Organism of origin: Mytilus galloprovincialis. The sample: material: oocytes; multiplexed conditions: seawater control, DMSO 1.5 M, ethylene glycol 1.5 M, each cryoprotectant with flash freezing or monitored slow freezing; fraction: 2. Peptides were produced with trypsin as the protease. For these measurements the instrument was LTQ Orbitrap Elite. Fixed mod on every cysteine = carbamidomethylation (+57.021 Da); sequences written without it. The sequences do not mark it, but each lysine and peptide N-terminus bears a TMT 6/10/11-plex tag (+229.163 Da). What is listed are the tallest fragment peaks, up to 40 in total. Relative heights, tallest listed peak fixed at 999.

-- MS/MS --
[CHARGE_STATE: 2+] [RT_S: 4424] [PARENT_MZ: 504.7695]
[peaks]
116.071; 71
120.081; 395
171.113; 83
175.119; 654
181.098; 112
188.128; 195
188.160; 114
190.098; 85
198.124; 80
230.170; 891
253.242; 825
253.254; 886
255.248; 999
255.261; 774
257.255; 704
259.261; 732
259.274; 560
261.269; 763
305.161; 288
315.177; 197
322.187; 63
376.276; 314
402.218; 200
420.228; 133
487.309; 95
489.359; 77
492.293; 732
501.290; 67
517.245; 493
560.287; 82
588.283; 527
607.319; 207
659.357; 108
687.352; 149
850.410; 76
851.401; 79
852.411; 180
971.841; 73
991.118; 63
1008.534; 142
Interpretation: GDN[+0.9840]AVFR (very high, 99%)
Mods: deamidation on N3; Calculated monoisotopic mass: 1007.5239 Da; Intensity explained: 37%; Cleavages seen: 5 of 6; Protein's organism: Mytilus galloprovincialis; Neutral mass: 1007.524 Da
Peak identities: 120.08 -> Imm-F, 175.12 -> y1, 230.17 -> cleaved tag, 305.16 -> y2-NH3, 322.19 -> y2, 402.22 -> b2, 492.29 -> y4, 517.25 -> b3, 560.29 -> a4, 588.28 -> b4, 607.32 -> y5, 659.36 -> a5, 687.35 -> b5, 1008.53 -> precursor